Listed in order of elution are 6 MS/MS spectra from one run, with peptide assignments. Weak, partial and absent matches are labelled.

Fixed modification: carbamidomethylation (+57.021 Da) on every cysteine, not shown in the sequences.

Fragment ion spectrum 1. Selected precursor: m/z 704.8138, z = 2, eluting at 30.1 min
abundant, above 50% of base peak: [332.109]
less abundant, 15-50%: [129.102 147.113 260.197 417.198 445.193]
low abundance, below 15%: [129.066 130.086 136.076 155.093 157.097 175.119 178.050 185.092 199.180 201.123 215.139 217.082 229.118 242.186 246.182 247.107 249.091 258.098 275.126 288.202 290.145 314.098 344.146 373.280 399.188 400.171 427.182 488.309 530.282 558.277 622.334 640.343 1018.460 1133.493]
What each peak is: no ion series assigned
Suggested sequence: no peptide assigned
Measured neutral mass: 1407.613 Da

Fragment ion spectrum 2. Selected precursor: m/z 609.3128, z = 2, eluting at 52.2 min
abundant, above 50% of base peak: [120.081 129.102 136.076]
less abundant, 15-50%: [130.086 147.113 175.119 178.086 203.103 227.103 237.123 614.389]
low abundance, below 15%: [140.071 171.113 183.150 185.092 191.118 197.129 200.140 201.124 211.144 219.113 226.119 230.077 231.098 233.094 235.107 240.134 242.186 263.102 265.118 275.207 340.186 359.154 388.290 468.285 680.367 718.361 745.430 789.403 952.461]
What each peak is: no ion series assigned
Suggested sequence: none found
Measured neutral mass: 1216.611 Da

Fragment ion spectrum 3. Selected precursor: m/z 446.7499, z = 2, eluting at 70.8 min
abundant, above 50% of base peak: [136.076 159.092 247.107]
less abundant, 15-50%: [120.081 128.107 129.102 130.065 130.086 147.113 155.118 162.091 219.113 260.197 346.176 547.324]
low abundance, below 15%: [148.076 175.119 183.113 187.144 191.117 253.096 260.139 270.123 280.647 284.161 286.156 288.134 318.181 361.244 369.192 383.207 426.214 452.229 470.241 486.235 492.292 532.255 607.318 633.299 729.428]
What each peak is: {"129.102": "y1-H2O", "130.086": "y1-NH3", "147.113": "y1", "183.113": "b2-CH4SO", "219.113": "a2", "247.107": "b2", "260.197": "y2", "633.299": "b5", "729.428": "y6-CH4SO"}
Suggested sequence: VM[+15.9949]RTELK
Confidence: long shot, 30%
Runners-up: REAEFLK (long shot, 10%)
Measured neutral mass: 891.485 Da

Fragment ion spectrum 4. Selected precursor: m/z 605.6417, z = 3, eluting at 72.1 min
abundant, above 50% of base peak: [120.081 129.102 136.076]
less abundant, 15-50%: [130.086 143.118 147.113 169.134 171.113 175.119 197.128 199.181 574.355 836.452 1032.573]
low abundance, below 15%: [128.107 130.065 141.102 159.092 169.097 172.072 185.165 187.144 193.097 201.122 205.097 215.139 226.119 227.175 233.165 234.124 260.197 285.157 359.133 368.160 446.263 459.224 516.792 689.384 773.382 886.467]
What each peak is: {"120.081": "Imm-F", "129.102": "y1-H2O", "130.086": "y1-NH3", "136.076": "Imm-Y", "143.118": "a2", "147.113": "y1", "169.134": "internal-PV-CO", "171.113": "b2", "172.072": "internal-GN", "197.128": "internal-PV", "205.097": "internal-FG", "260.197": "y2", "285.157": "b3", "368.160": "internal-FGY", "446.263": "y4", "459.224": "internal-PVFD", "516.792": "y9++", "574.355": "y5", "689.384": "y6", "836.452": "y7", "1032.573": "y9"}
Suggested sequence: IGNFGYMPVFDKGEIK
Confidence: near certain, 99%
Modifications: none; Measured neutral mass: 1813.903 Da; Stretches of unproven order: I1-G2, F4-M7, P8-V9, G13-E14

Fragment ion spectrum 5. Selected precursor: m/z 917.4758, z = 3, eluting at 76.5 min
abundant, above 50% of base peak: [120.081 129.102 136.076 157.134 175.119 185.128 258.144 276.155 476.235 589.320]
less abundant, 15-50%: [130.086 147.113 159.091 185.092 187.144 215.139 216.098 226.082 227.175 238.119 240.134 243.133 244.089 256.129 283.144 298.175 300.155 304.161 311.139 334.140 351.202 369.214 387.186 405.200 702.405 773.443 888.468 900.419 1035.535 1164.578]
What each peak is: no ion series assigned
Suggested sequence: unidentified
Measured neutral mass: 2749.406 Da

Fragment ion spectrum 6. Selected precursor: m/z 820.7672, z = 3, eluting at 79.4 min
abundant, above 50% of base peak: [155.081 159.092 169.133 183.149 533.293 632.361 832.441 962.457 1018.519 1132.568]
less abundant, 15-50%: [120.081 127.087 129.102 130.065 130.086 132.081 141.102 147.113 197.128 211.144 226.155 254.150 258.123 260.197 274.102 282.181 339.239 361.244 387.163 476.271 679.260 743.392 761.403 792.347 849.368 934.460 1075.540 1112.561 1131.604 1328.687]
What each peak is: no ion series assigned
Suggested sequence: no peptide assigned
Measured neutral mass: 2459.280 Da

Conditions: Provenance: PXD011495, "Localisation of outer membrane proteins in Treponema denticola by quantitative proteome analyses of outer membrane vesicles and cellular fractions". Source organism: Treponema denticola ATCC 35405. Sample details: strain: ATCC 35405. Proteolytic enzyme: trypsin. The spectra were recorded on Q Exactive.